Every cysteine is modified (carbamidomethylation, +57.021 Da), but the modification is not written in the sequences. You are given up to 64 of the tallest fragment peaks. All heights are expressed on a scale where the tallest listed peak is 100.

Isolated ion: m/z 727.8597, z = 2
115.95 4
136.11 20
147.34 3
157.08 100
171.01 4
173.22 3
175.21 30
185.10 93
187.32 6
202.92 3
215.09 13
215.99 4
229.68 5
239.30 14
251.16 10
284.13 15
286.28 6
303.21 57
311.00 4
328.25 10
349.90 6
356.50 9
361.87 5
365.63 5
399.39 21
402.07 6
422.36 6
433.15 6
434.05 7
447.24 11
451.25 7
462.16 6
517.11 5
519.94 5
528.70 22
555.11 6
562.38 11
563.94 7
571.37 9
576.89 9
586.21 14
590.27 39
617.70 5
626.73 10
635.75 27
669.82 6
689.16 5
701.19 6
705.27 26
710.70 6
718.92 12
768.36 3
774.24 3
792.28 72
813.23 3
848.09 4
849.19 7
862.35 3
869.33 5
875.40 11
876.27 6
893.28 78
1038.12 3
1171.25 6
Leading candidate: ALVDYTSDSAEKR
Certainty: very strong, 99%
Other candidates: none close
PTMs: none | Molecular formula: C61H99N17O24 | Theoretical neutral mass: 1453.7049 Da | Explained intensity: 73% | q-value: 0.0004 | Observed mass: 1453.705 Da | Residues the ladder does not order: A1-L2, S9-E11
Annotation:
- 136.11: imm Y
- 157.08: a2 or y1-H2O
- 175.21: y1
- 185.10: b2
- 284.13: b3
- 286.28: y2-NH3
- 303.21: y2
- 399.39: b4
- 447.24: y8²⁺
- 528.70: y9²⁺
- 562.38: b5
- 586.21: y10²⁺
- 590.27: y5
- 626.73: y11-H2O²⁺
- 635.75: y11²⁺
- 705.27: y6
- 718.92: precursor-H2O²⁺
- 774.24: y7-H2O
- 792.28: y7
- 875.40: y8-H2O
- 876.27: y8-H2O isotope
- 893.28: y8

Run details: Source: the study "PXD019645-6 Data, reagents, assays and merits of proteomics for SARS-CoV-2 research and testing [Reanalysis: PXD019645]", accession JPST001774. Cell line lysates digested to peptides, analysed on an Orbitrap Fusion Lumos; includes stable isotope labelled and PRM assays; these runs are reprocessed search results. Proteins were digested with trypsin. Data acquired on Orbitrap Fusion Lumos. Fragment masses are of low resolution, good to about 0.5 m/z.